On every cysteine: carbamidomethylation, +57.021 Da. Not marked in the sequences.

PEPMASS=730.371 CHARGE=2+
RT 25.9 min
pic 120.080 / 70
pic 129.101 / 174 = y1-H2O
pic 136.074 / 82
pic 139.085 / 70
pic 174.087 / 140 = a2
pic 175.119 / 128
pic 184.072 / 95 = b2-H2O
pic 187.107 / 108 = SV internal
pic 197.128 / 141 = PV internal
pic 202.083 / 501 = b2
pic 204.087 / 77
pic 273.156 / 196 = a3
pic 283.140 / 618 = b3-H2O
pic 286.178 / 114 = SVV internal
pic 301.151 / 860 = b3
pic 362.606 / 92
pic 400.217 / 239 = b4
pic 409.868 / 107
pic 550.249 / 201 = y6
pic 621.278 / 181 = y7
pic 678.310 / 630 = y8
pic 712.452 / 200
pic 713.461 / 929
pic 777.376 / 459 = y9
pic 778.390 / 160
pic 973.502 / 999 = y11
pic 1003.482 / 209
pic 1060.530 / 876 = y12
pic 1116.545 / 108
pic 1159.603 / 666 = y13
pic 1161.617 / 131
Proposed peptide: NSVVSPVVGAGGDSSK
Estimated probability: 99%
Modifications: none
Formula: C60H102N18O24
Theoretical neutral mass: 1458.7314 Da
Bond coverage: 8 of 15
Measured neutral mass: 1458.727 Da
Stretches of unproven order: N1-S2, P6-V7, G11-K16

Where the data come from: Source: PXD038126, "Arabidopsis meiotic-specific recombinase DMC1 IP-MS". The sample was obtained from Arabidopsis thaliana. Experimental condition: treatment: anti-FLAG immunoprecipitation. enzyme=trypsin. The fragmentation method was HCD, and the measurements were made on Orbitrap Fusion Lumos.